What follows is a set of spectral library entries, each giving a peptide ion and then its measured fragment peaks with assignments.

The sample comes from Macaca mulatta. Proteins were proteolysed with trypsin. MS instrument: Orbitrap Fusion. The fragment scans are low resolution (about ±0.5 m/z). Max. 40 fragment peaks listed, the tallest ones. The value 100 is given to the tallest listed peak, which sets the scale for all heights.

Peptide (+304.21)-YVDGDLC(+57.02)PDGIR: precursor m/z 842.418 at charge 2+
682.41  100 = b3
1339.67  94 = b9
854.50  91 = b5
830.42  89 = y7
810.47  89
1002.57  67 = y9
789.26  35
830.73  35
1528.75  34
1216.65  31 = y11
451.33  30
1117.58  30 = y10
967.46  29 = b6
786.92  29
833.97  29
468.32  28 = b1
667.42  28
603.23  28
345.23  28 = y3
1529.85  26
1081.65  24
833.55  24 = precursor-H2O++
580.35  24
1522.83  23
952.58  22
1340.68  22 = b9 13C
1003.52  22 = y9 13C
1017.54  21
1523.76  21
1526.90  21
934.65  21
786.44  20
935.34  20
1127.59  20 = b7
833.08  20
898.75  17
859.30  17
733.88  17
821.69  17
936.54  17
Estimated confidence: very high

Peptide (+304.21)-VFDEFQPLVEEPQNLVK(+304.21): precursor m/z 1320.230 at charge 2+
1569.98  100 = y11
1070.62  98 = b6
1570.97  82 = y11 13C
1071.53  78 = b6 13C
1002.64  72 = y6
1637.93  53 = b11
1379.90  48 = b9
1003.64  44 = y6 13C
1638.94  43 = b11 13C
1260.84  41 = y8
1508.95  35 = b10
1280.74  33 = b8
1380.86  31 = b9 13C
666.48  31 = b3
1131.76  29 = y7
1261.78  28 = y8 13C
451.36  22 = y1
942.55  22 = b5
1509.91  21 = b10 13C
1281.74  19 = b8 13C
550.42  18 = y2
1974.35  18 = y14
1571.99  17
1359.86  17 = y9
795.49  16 = b4
1015.73  15
667.43  14 = b3 13C
1243.84  13 = y8-NH3
663.49  13 = y3
943.53  12 = b5 13C
1042.64  12 = a6
1975.21  11 = y14 13C
1978.04  11
1360.82  11 = y9 13C
959.58  11
1038.72  11
1639.99  11
1072.47  10
1132.73  10 = y7 13C
1571.43  10
Estimated confidence: very high

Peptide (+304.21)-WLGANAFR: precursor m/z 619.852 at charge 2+
1083.66  100
1077.68  92
1082.67  91
1084.62  84
1078.62  66
748.47  62 = y7
1081.59  56
1080.64  55
491.31  43 = b1
635.36  38 = y6
1064.67  37 = b7
917.55  37 = b6
604.42  31 = b2
611.47  30
1076.71  29
1079.66  27
610.91  24 = precursor-H2O++
459.28  21
732.44  21 = b4
846.57  19 = b5
661.50  18 = b3
1009.58  17
674.98  15
749.46  15 = y7 13C
605.41  14 = b2 13C
1065.66  14 = b7 13C
609.20  13
728.55  13
602.88  13
1006.57  12
934.56  11
1085.53  11
918.58  10 = b6 13C
598.85  10
654.76  10
633.81  9
700.62  9
463.36  9 = a1
743.44  9
590.74  9
Estimated confidence: very high

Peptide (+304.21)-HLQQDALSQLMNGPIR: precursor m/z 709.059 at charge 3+
687.37  100 = y6
842.44  70 = y15++ or b12++
555.86  70
499.25  69
654.40  64
719.96  63 = b10++
732.78  49
556.33  46 = y5
699.69  45
800.58  44 = y7
442.29  44 = y4 or b1
700.19  42
663.47  42 = b9++
843.03  40
1015.61  40 = y9
463.77  40 = b5++
614.44  39
720.50  39
599.38  33 = b8++
794.00  33
976.05  32 = b15++
785.56  32 = b11++
451.34  32
729.84  30
732.21  28
663.88  27
928.60  27 = y8
937.87  27
685.85  27
788.45  27
499.81  26
615.40  26
683.46  26 = b3
728.40  26
976.74  25
871.05  25 = b13++
871.60  24
590.32  24 = b8-H2O++
938.74  24
759.97  24
Estimated confidence: very high

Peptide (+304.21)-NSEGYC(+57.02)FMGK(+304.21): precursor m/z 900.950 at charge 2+
1640.87  100
1645.91  78
848.48  73
971.18  72
1644.84  70
847.96  67
1643.82  64
1641.79  63
1639.95  63
977.50  55
508.41  54 = y2
946.64  54 = y5
1166.72  54 = y7
1646.93  53
993.82  52
892.10  52 = precursor-H2O++
874.07  52
451.37  52 = y1
1049.51  49
835.53  48
855.50  48 = b5
871.12  47
1293.62  46 = b8
1073.98  45
1044.43  44
1051.01  43
849.13  43
872.44  42
1051.64  42
990.52  41
961.69  39
837.48  39 = b5-H2O
864.44  38
955.53  38
786.46  38 = y4
1162.65  38 = b7
1016.32  38
920.55  38
950.58  37
962.21  37
Estimated confidence: very high